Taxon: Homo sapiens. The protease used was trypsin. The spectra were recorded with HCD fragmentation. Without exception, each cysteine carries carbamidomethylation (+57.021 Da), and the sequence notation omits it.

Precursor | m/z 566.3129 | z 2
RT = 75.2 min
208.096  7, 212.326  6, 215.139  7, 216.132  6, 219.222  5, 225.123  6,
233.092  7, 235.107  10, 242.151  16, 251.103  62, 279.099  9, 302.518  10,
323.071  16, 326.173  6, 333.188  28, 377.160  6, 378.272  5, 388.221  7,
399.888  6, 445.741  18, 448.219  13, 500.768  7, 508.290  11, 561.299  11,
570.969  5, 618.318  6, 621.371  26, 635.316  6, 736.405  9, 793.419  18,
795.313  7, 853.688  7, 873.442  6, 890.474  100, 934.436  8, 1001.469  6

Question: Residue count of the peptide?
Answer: 10 residues in total.

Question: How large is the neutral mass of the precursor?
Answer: Evaluating 2 × (m/z − 1.00728) gives 1130.611 Da.

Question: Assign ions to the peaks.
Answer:
y4+	508.290
y5+ +I	621.371
y6+ +D	736.405
y7+ +G	793.419
y8+ +P	890.474
y8++	445.741
b2+ +LQ	242.151
y8-NH3+	873.442
y9-H2O++	500.768
b2-NH3+	225.123

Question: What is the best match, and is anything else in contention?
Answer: LQPGDIGIYR (prob. 99%)

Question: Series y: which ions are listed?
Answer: y4, y5, y6, y7 and y8.

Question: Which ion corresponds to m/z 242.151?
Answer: At m/z 242.151: b2+, corresponding to the first 2 residues (LQ), charge 1+.